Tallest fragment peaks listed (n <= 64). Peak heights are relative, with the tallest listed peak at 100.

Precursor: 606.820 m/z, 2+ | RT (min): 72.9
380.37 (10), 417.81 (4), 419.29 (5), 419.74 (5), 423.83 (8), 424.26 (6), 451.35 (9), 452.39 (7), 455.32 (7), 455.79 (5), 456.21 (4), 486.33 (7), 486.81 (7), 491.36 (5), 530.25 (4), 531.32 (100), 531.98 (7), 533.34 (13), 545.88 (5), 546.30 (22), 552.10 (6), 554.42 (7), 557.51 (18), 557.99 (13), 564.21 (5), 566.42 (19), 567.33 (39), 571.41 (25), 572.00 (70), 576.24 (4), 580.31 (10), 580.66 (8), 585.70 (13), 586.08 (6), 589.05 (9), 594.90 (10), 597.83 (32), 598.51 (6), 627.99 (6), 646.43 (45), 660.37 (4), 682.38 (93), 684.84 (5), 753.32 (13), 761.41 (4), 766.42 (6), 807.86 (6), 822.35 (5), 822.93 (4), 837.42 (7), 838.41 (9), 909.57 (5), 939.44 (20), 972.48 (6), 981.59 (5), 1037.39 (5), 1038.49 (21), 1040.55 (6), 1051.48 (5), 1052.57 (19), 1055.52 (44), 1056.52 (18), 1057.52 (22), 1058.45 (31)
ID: [TMTpro]-FDDAWVR
Confidence: confident
Theoretical neutral mass: 1211.6260 Da | Cleavages seen: 6 of 6 | Taxon: Streptomyces formicae | Observed mass: 1211.625 Da | Stretches of unproven order: none
Identified fragments:
ion	m/z
a1+	424.26
y4+	531.32
b2+	567.33
parent-H2O++	597.83
y5+	646.43
b3+	682.38
b4+	753.32
y6+	761.41
b5+	939.44
b6+	1038.49

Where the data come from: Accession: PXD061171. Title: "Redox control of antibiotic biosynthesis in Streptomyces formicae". Material from Streptomyces formicae was analysed. Experimental condition: material: whole-cell biomass; medium: SFM agar; time: 5 days growth. The enzyme used for digestion was trypsin. The peptide ions were fragmented by CID; the mass spectrometer was Orbitrap Eclipse. Fragment m/z values are accurate only to about 0.5.